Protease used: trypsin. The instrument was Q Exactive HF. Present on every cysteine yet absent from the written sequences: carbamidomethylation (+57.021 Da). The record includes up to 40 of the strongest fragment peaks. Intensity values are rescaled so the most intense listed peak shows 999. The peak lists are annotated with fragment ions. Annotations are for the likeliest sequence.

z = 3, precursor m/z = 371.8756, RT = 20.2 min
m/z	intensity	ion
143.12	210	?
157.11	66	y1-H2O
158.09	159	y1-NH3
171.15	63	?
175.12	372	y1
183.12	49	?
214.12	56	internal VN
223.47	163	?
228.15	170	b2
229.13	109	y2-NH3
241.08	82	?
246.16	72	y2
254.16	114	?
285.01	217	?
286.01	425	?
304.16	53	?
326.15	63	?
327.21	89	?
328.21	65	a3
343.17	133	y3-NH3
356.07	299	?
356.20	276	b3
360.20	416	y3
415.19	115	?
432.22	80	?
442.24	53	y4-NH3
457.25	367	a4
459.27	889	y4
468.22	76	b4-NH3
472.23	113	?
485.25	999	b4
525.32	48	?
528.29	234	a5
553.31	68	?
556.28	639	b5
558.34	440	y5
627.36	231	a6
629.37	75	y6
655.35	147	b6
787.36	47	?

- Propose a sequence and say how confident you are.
  RAQEAVVNAR
Match confidence: 0.99

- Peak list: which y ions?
  y1, y2, y3, y4, y5 and y6.

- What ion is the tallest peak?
  The signal at m/z 485.25 is annotated b4: the first 4 residues (RAQE), charge 1+.

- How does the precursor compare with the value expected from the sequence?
  The calculated m/z is 371.8756, so the error is -0.1 ppm.